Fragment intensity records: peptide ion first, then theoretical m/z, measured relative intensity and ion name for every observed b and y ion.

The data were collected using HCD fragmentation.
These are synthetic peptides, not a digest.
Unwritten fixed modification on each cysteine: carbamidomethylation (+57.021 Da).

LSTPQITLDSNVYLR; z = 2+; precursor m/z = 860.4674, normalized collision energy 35
175.1190	19	y1
201.1234	5	b2
288.2030	6	y2
451.2664	15	y3
527.2824	4	b5
550.3348	5	y4
664.3777	6	y5
709.8856	19	y12^2
751.4097	61	y6
760.4094	1	y13^2
866.4366	38	y7
979.5208	32	y8
1080.5684	100	y9
1193.6525	62	y10
1321.7111	14	y11
1418.7638	25	y12

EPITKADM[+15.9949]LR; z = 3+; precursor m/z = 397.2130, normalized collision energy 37
175.1190	33	y1
288.2030	17	y2
375.2024	24	y6^2
425.7262	14	y7^2
435.2384	22	y3
482.2682	2	y8^2
550.2654	26	y4
621.3025	100	y5
749.3975	14	y6
850.4451	7	y7

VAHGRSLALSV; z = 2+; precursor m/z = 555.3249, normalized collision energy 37
118.0863	25	y1
171.1128	8	b2
205.1183	71	y2
261.1508	2	b5^2
304.6668	7	b6^2
308.1717	16	b3
361.2088	27	b7^2
365.1932	1	b4
396.7274	49	b8^2
453.2694	7	b9^2
470.2722	12	y9^2
496.7854	5	b10^2
505.7907	1	y10^2
521.2943	6	b5
608.3263	9	b6
721.4104	23	b7
745.4567	3	y7
792.4475	100	b8
802.4781	45	y8
905.5316	26	b9
939.5370	28	y9
992.5636	6	b10
1010.5742	10	y10

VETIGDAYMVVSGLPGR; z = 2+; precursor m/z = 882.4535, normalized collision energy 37
175.1190	21	y1
229.1183	72	b2
329.1932	68	y3
330.1660	32	b3
499.2987	19	y5
586.3307	42	y6
685.3992	42	y7
784.4676	44	y8
915.5081	58	y9
1078.5714	50	y10
1149.6085	55	y11
1264.6354	28	y12
1321.6569	100	y13
1322.6296	26	b13
1434.7410	13	y14
1535.7887	15	y15

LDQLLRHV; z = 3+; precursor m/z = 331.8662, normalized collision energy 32
118.0863	10	y1
206.1268	1	y3^2
229.1183	5	b2
255.1452	41	y2
262.6688	4	y4^2
319.2108	6	y5^2
357.1768	12	b3
411.2463	41	y3
440.7536	6	y7^2
470.2609	1	b4
524.3303	96	y4
583.3450	1	b5
637.4144	100	y5
765.4730	1	y6

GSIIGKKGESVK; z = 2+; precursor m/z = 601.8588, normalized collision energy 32
147.1128	28	y1
246.1812	8	y2
258.1448	31	b3
333.2133	11	y3
371.2289	8	b4
416.7480	12	y8^2
462.2558	5	y4
473.2900	38	y9^2
519.2773	21	y5
529.8320	10	y10^2
573.3481	9	y11^2
647.3723	30	y6
684.4403	4	b7
775.4672	14	y7
832.4887	100	y8
870.5043	5	b9
945.5728	44	y9
957.5364	5	b10
1056.6047	6	b11

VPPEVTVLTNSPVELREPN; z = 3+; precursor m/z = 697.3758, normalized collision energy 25
133.0608	12	y1
197.1284	31	b2
230.1135	21	y2
359.1561	4	y3
379.1956	1	y6^2
423.2238	8	b4
477.2562	100	y8^2
515.2573	19	y4
520.7722	21	y9^2
522.2922	5	b5
577.7936	4	y10^2
623.3399	9	b6
628.3413	25	y5
684.8595	2	y12^2
722.4083	23	b7
757.3839	38	y6
835.4924	26	b8
856.4523	15	y7
866.4856	6	b16^2
931.0069	14	b17^2
936.5400	11	b9
947.4995	8	y17^2
953.5051	82	y8
1040.5371	12	y9
1050.5830	8	b10
1137.6150	16	b11
1154.5801	7	y10
1255.6277	3	y11

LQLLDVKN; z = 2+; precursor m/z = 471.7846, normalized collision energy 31
133.0608	15	y1
242.1499	100	b2
261.1557	55	y2
294.6712	3	y5^2
355.2340	18	b3
360.2242	36	y3
415.2425	1	y7^2
468.3181	1	b4
475.2511	25	y4
583.3450	3	b5
588.3351	30	y5
701.4192	71	y6
829.4778	8	y7